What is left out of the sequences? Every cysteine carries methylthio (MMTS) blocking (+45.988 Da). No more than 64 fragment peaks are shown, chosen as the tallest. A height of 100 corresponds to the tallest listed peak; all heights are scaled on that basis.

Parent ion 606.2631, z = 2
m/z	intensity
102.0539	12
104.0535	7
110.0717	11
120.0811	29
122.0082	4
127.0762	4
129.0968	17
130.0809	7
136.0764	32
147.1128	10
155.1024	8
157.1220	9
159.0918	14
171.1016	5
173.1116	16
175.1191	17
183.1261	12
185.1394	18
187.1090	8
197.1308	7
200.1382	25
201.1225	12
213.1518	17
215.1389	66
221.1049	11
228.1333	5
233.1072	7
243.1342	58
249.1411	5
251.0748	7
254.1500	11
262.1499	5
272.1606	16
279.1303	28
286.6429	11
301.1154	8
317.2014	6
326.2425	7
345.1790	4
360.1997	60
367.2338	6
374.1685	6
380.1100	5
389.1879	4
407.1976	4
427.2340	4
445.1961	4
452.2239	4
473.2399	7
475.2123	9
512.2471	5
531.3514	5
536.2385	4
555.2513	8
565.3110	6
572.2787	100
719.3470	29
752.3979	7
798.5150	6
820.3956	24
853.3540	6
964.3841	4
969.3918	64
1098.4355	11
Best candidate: LECTFPDGAGR
Est. probability: 99%
Monoisotopic mass: 1210.5111 Da
Precursor mass error: +0.5 ppm
Bonds covered: 7 of 10
From protein: Nidogen 2 (NID2, A0A8V0ZB31)
Protein positions: 1248-1258
Measured neutral mass: 1210.512 Da
Order taken from the database: P6-D7, G8-G10
Peak identities:
102.0539	12	Imm-E
104.0535	7	unassigned
110.0717	11	unassigned
120.0811	29	Imm-F
122.0082	4	unassigned
127.0762	4	unassigned
129.0968	17	unassigned
130.0809	7	unassigned
136.0764	32	unassigned
147.1128	10	unassigned
155.1024	8	unassigned
157.1220	9	unassigned
159.0918	14	unassigned
171.1016	5	unassigned
173.1116	16	unassigned
175.1191	17	y1
183.1261	12	unassigned
185.1394	18	unassigned
187.1090	8	unassigned
197.1308	7	unassigned
200.1382	25	unassigned
201.1225	12	unassigned
213.1518	17	unassigned
215.1389	66	a2
221.1049	11	unassigned
228.1333	5	unassigned
233.1072	7	unassigned
243.1342	58	b2
249.1411	5	unassigned
251.0748	7	unassigned
254.1500	11	unassigned
262.1499	5	unassigned
272.1606	16	unassigned
279.1303	28	unassigned
286.6429	11	y6 2+
301.1154	8	int(DGAG)
317.2014	6	unassigned
326.2425	7	unassigned
345.1790	4	unassigned
360.1997	60	y4
367.2338	6	unassigned
374.1685	6	unassigned
380.1100	5	unassigned
389.1879	4	unassigned
407.1976	4	unassigned
427.2340	4	unassigned
445.1961	4	unassigned
452.2239	4	unassigned
473.2399	7	unassigned
475.2123	9	unassigned
512.2471	5	unassigned
531.3514	5	unassigned
536.2385	4	unassigned
555.2513	8	y6-NH3
565.3110	6	unassigned
572.2787	100	y6
719.3470	29	y7
752.3979	7	unassigned
798.5150	6	unassigned
820.3956	24	y8
853.3540	6	unassigned
964.3841	4	unassigned
969.3918	64	y9
1098.4355	11	y10

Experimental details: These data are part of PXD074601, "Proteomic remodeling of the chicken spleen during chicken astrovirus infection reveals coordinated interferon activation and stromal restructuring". Material from Gallus gallus was analysed. The study asks how chicken astrovirus infection, linked to white chick syndrome, changes the spleen proteome. Twenty-one-day-old specific-pathogen-free White Leghorn chickens were orally infected with the virus or given PBS, and spleens taken 4 days later were compared by label-free quantitative proteomics and integrated with earlier RNA-seq data. Sample conditions: strain: specific-pathogen-free White Leghorn; material: spleen; time: 4 days post-infection. Proteolysis was carried out with trypsin. Note that the instrument was Q Exactive.